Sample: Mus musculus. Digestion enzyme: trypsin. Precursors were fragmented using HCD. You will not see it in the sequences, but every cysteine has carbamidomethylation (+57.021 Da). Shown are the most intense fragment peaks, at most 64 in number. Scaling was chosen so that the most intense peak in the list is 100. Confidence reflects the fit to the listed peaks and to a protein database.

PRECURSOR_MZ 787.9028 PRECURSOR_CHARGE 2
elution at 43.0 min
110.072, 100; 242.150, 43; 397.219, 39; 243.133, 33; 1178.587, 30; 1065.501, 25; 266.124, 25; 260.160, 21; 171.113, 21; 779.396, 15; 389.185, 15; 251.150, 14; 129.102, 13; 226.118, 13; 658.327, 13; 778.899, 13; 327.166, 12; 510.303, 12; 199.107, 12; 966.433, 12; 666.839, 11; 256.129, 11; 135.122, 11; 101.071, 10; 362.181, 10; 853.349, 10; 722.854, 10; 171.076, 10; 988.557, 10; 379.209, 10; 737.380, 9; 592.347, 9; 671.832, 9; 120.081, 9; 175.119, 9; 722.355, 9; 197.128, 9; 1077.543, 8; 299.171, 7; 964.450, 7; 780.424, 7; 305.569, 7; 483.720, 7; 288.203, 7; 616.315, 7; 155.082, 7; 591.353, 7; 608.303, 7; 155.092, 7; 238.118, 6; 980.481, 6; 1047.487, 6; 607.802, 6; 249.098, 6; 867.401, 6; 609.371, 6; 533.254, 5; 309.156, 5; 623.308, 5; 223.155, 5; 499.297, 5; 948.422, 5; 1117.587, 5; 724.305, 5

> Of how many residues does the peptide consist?
A total of 14 residues.

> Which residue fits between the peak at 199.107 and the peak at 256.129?
The residue mass of glycine (G) is 57.021, which matches the gap of 57.022.

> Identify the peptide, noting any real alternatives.
TPGAMEHELVLHQL
How sure: 99%

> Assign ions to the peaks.
y2 +QL 260.160, y3 +H 397.219, y4 +L 510.303, y5 +V 609.371, y8 +HEL 988.557, y13(2+) 737.380, b2 +TP 199.107, b3 +G 256.129, b4 +A 327.166, b7 +MEH 724.305, b8 +E 853.349, b9 +L 966.433, b9(2+) 483.720, b10 +V 1065.501, b10(2+) 533.254, b11 +L 1178.587, b12(2+) +H 658.327, b13(2+) +Q 722.355, y2-H2O 242.150, y2-NH3 243.133, y3-H2O 379.209, y5-NH3 592.347, y10-NH3(2+) 616.315, b3-H2O 238.118, b4-H2O 309.156, b9-H2O 948.422, b10-H2O 1047.487, a2 171.113, a4 299.171, prec-H2O(2+) 778.899, prec-NH3(2+) 779.396, internal PG 155.082, internal LH-CO 223.155, internal PGA 226.118, internal LH 251.150, internal HQ 266.124, imm(Q) 101.071, imm(H) 110.072, b13(2+) iso1 722.854

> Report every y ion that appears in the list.
y2, y3, y4, y5, y8 and y13.

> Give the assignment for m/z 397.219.
The ion observed at m/z 397.219 is y3. It represents the last 3 residues (HQL), charge 1+.

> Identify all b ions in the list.
b2, b3, b4, b7, b8, b9, b10, b11, b12 and b13.

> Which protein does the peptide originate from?
Myosin-2 (Myh2, G3UW82), residues 687 to 700; number of other genes with the same peptide: 3.